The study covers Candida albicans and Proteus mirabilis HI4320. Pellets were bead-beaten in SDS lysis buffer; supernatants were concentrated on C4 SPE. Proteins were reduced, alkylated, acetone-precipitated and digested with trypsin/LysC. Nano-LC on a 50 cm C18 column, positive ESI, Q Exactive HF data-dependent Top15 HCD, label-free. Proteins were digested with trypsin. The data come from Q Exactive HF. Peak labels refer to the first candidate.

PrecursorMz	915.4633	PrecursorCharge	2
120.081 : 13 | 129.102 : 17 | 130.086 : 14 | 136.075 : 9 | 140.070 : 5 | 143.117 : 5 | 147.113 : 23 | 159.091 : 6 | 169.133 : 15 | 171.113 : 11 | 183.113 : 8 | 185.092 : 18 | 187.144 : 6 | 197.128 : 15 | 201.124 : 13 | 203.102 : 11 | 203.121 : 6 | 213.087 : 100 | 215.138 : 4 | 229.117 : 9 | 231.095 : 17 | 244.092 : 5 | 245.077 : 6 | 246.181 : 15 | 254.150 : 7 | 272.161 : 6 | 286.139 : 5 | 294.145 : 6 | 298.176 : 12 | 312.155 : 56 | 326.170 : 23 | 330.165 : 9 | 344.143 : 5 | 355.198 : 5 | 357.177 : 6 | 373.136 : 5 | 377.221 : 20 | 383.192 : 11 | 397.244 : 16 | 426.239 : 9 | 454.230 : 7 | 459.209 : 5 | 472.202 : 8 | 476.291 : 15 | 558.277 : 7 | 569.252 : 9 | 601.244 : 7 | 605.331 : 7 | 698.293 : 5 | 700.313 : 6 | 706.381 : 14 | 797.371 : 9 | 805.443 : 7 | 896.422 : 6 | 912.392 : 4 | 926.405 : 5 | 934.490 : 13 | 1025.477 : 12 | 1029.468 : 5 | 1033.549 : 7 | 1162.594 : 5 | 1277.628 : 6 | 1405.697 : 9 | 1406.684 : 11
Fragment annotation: {"129.10": "y1-H2O", "130.09": "y1-NH3", "147.11": "y1", "169.13": "a2", "197.13": "b2", "244.09": "int(GAD)", "246.18": "y2", "286.14": "int(DIG)", "294.15": "b3-H2O", "312.16": "b3", "326.17": "int(PDI)", "330.17": "int(EVT)", "344.14": "int(DEV)", "357.18": "int(DIGA)", "373.14": "int(GADE)", "377.22": "y3", "383.19": "int(PDIG)", "454.23": "int(PDIGA)", "459.21": "int(EVTE)", "476.29": "y4", "569.25": "int(PDIGAD)", "605.33": "y5", "706.38": "y6", "797.37": "b8", "805.44": "y7", "934.49": "y8", "1025.48": "b10", "1033.55": "y9", "1162.59": "y10", "1277.63": "y11", "1405.70": "y13"}
Interpretation: VPDIGADEVEVTEVMVK [secure, 99%]
Chemical formula: C79H132N18O29S; Calculated monoisotopic mass: 1828.9128 Da; Precursor mass error: -0.4 ppm; Share of listed intensity explained: 51%; Backbone bonds with an ion: 14 of 16; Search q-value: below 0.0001; Protein: Acetyltransferase component of pyruvate dehydrogenase complex (aceF, B4F0Y7); Residues: 7-23; Precursor neutral mass: 1828.912 Da; Order taken from the database: V1-P2, G5-A6